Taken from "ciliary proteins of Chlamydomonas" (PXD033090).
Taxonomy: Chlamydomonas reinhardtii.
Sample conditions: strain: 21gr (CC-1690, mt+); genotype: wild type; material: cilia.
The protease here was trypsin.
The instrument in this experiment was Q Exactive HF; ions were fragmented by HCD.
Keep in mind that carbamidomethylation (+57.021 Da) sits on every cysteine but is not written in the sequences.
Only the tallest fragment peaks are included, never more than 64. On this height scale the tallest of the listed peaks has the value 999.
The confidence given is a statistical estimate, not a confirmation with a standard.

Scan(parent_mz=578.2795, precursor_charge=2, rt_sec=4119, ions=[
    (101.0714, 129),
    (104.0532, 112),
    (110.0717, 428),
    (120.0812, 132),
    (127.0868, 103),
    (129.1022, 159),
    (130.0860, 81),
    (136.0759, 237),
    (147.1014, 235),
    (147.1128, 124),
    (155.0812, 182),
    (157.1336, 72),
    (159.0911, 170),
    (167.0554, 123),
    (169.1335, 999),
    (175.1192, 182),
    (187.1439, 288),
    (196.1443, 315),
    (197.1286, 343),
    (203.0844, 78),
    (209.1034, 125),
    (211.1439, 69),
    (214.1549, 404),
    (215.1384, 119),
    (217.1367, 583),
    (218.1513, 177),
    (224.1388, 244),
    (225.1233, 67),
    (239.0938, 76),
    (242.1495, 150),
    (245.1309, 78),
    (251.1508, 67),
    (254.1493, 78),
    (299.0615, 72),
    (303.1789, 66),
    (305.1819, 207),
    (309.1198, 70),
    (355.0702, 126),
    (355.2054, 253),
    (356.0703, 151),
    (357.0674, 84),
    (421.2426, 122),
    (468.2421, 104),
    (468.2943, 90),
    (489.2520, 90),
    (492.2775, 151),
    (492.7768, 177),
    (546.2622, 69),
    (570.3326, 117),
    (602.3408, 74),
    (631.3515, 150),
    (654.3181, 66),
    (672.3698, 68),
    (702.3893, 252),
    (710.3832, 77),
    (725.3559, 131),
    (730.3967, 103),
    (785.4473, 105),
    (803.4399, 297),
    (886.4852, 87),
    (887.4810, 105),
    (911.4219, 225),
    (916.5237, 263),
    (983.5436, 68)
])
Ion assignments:
147.11 y1
218.15 y2
305.18 y3
468.24 y4
654.32 y5
725.36 y6
911.42 y8
245.13 b2
129.10 y1-18
130.09 y1-17
217.14 a2
104.05 imm(M)
136.08 imm(Y)
159.09 imm(W)
Top candidate: LMGEAWYSAK
Conf.: 99%
Modified residues: none | Molecular formula: C53H78N12O15S | Error: +1.2 ppm | Cleavages seen: 7 of 9
Another precursor seems to contribute: GNPGVQLWGAR [z=2] - y1 175.12, y3 303.18, y4 489.25, y5 602.34, y6 730.40, y8 886.49, y9 983.54